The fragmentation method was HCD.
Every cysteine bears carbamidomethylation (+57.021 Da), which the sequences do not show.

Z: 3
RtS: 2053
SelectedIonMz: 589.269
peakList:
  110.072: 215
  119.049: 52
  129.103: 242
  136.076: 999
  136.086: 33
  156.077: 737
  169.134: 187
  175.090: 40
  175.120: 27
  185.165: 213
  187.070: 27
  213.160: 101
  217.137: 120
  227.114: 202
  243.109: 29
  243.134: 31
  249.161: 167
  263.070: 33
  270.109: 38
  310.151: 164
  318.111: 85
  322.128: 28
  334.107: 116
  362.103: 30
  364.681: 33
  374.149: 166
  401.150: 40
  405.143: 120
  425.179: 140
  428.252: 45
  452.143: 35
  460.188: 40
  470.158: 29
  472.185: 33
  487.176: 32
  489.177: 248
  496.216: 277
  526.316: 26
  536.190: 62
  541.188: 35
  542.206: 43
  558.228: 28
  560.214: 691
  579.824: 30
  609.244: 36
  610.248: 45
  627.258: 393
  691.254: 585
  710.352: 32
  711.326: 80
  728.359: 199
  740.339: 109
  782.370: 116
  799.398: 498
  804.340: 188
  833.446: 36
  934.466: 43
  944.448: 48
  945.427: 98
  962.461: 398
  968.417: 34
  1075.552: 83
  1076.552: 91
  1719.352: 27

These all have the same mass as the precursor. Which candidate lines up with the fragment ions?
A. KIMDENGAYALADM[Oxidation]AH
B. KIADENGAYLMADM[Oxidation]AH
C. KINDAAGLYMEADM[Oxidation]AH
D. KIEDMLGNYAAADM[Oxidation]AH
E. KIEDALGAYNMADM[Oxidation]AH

It's B: KIADENGAYLMADM[Oxidation]AH. Ion types: b and y; matched: 5 for A, 13 for B, 5 for C, 5 for D and 7 for E.

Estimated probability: 0.99
Identified fragments:
  136.08 immonium Y
  156.08 y1
  560.21 y5
  691.25 y6
  799.40 b8
  962.46 b9
  627.26 y6-CH4SO
  496.22 y5-CH4SO
  489.18 y4
  110.07 immonium H
  227.11 y2
  728.36 b7
  804.34 y7
  374.15 y3
  310.15 y3-CH4SO
  425.18 y4-CH4SO
  405.14 int(ADM[Oxidation]A)
  782.37 b8-NH3
  334.11 int(ADM[Oxidation])
  740.34 y7-CH4SO
  945.43 b9-NH3
  1076.55 b10 M+1
  318.11 int(MAD)
  1075.55 b10
  711.33 b7-NH3
  944.45 b9-H2O
  428.25 b4
  542.21 y5-H2O
  934.47 a9
  263.07 int(DM[Oxidation])
  364.68 b7++
  710.35 b7-H2O
  243.11 int(NGA)
  187.07 int(AD)